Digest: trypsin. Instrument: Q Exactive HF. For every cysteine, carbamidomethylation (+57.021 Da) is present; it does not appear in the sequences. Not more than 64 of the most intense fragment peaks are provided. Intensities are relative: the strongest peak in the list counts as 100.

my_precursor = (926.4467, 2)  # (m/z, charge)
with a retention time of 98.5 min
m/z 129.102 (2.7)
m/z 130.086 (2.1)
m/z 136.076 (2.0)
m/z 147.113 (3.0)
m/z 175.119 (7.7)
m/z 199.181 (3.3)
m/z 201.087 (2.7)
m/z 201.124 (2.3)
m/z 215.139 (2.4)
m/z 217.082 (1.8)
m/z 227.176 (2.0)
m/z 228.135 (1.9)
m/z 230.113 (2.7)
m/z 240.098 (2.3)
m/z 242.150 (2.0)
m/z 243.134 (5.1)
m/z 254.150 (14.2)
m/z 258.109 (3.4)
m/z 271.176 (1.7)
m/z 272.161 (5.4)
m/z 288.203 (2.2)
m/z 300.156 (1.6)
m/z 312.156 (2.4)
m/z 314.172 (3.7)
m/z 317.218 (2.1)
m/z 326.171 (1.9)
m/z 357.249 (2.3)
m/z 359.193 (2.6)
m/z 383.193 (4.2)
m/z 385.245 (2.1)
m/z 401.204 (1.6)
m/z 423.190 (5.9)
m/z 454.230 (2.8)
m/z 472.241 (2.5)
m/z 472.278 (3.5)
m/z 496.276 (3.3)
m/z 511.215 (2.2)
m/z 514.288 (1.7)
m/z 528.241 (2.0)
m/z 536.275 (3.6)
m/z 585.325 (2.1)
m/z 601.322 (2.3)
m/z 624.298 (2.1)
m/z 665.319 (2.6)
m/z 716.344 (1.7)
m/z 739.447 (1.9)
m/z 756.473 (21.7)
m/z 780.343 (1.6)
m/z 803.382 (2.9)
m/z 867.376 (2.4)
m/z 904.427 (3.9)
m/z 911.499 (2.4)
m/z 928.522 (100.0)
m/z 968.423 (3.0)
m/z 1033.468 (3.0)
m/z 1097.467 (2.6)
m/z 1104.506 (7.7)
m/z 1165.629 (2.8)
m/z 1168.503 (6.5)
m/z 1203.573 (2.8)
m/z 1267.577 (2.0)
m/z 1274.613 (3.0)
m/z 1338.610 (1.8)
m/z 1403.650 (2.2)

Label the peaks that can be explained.
y1 = 147.11 | y3 = 423.19 | y4 = 536.28 | y5 = 665.32 | y6 = 780.34 | y7 = 867.38 | y8 = 968.42 | y9 = 1097.47 | y10 = 1168.50 | y11 = 1267.58 | y12 = 1338.61 | b3 = 272.16 | b4 = 385.25 | b5 = 514.29 | b6 = 585.33 | y1-18 = 129.10 | y1-17 = 130.09 | y3-64 = 359.19 | y4-64 = 472.28 | y5-64 = 601.32 | y6-64 = 716.34 | y7-64 = 803.38 | y8-64 = 904.43 | y9-64 = 1033.47 | y10-64 = 1104.51 | y11-64 = 1203.57 | y12-64 = 1274.61 | y13-64 = 1403.65 | b3-18 = 254.15 | b5-18 = 496.28 | a4 = 357.25 | internal AVA = 242.15 | internal EAV = 300.16 | internal IEA = 314.17 | internal VAET = 401.20

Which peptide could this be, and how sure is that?
1. ASLIEAVAETSDELM(+15.99)EK - high